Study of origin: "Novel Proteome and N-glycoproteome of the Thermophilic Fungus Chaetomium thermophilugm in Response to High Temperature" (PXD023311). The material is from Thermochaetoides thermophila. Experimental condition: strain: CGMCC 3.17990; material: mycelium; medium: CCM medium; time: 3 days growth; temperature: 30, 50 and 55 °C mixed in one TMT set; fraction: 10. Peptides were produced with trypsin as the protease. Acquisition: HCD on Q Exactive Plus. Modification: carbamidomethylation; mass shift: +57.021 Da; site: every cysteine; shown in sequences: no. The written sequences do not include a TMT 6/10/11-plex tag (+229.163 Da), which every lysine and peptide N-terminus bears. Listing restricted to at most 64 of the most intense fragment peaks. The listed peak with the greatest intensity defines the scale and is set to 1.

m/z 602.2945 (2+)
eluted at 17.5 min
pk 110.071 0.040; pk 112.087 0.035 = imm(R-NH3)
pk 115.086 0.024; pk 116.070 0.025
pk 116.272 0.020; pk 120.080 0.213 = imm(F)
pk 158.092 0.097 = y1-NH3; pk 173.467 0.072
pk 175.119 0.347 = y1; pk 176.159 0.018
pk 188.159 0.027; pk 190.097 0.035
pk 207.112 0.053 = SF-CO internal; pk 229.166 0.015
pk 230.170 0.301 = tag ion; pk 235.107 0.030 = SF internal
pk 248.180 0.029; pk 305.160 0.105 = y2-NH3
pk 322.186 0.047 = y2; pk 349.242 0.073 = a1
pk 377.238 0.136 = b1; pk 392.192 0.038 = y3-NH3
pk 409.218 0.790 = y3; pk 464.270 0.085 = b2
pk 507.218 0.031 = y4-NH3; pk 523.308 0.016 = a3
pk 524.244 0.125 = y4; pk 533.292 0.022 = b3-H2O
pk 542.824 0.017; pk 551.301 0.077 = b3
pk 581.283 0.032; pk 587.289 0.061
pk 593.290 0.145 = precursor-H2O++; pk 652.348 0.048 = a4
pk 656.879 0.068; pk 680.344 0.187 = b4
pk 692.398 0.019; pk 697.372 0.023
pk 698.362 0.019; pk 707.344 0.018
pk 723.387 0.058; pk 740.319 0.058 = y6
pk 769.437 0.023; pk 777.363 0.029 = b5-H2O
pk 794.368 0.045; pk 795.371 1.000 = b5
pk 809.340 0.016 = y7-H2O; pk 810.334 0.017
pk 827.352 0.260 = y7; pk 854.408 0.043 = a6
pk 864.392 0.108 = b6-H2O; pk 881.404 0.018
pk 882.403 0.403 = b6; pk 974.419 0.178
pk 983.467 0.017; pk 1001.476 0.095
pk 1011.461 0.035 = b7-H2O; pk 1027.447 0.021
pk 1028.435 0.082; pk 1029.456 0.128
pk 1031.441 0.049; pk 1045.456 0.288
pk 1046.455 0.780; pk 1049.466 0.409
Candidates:
#1 FSSEDSFR - 0.99
Modifications: only the fixed ones
Chemical formula: C50[13C]4H79N12[15N]O18
Calculated monoisotopic mass: 1202.5771 Da
Bonds covered: 7 of 7
Source protein: homocitrate synthase (CTHT_0044760, G0S969)
Protein positions: 168-175
Protein's organism: Chaetomium thermophilum
Neutral mass: 1202.574 Da
Order not shown by the fragments: none